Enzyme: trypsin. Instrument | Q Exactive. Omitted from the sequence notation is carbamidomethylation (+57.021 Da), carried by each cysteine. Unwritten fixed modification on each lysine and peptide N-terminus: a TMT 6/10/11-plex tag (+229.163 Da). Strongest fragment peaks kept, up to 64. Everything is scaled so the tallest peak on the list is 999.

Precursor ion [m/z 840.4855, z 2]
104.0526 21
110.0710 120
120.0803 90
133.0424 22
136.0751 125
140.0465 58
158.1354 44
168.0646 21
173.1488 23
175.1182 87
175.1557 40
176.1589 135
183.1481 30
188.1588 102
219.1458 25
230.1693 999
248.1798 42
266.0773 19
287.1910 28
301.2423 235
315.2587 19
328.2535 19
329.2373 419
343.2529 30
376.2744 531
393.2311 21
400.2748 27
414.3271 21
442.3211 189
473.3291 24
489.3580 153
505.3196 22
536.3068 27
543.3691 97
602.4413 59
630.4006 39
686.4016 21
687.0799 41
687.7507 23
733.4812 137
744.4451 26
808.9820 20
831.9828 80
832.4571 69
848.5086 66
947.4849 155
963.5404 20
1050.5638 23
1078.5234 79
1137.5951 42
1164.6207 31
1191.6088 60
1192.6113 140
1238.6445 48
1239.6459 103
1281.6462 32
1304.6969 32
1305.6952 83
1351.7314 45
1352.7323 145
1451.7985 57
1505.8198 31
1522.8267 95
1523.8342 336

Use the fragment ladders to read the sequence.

The precursor, m/z 840.4855 with charge state 2+, has neutral mass 1678.956 Da.

In the y series, reading runs from the C-terminus and begins at water plus a proton (19.018):
y1 376.2744: +357.2566 = K(+229.16)
y2 489.3580: +113.0836 = L/I
y3 602.4413: +113.0833 = L/I
y4 733.4812: +131.0399 = M
y5 848.5086: +115.0274 = D
y6 963.5404: +115.0318 = D
y7 1050.5638: +87.0234 = S
y8 1137.5951: +87.0313 = S
y9 1238.6445: +101.0494 = T
y10 1351.7314: +113.0869 = L/I
Intact peptide (MH+) less the final y ion: 328.23 = V with the terminal +229.16

Reading the b ions from the N-terminus, with a proton (1.007) as the start:
b1 329.2373: +328.2300 = V with the terminal +229.16
b2 442.3211: +113.0838 = L/I
b3 543.3691: +101.0480 = T
b4 630.4006: +87.0315 = S
b6 832.4571: +202.0565 = maybe D + S; order not shown
b7 947.4849: +115.0278 = D
b8 1078.5234: +131.0385 = M
b9 1191.6088: +113.0854 = L/I
b10 1304.6969: +113.0881 = L/I
MH+ minus water minus the last b ion: 357.26 = K(+229.16)

The spectrum matches VLTSSDDMLIK, whose calculated mass is 1678.958 Da. The ladders do not distinguish L from I.

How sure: confident
Marked peaks: immonium M = 104.0526; tag ion = 230.1693; a1 = 301.2423; b1 = 329.2373; y1 = 376.2744; a2 = 414.3271; b2 = 442.3211; y2 = 489.3580; b3 = 543.3691; y3 = 602.4413; b4 = 630.4006; y4 = 733.4812; b6 = 832.4571; y5 = 848.5086; b7 = 947.4849; y6 = 963.5404; y7 = 1050.5638; b8 = 1078.5234; y8 = 1137.5951; b9 = 1191.6088; y9 = 1238.6445; b10 = 1304.6969; y10 = 1351.7314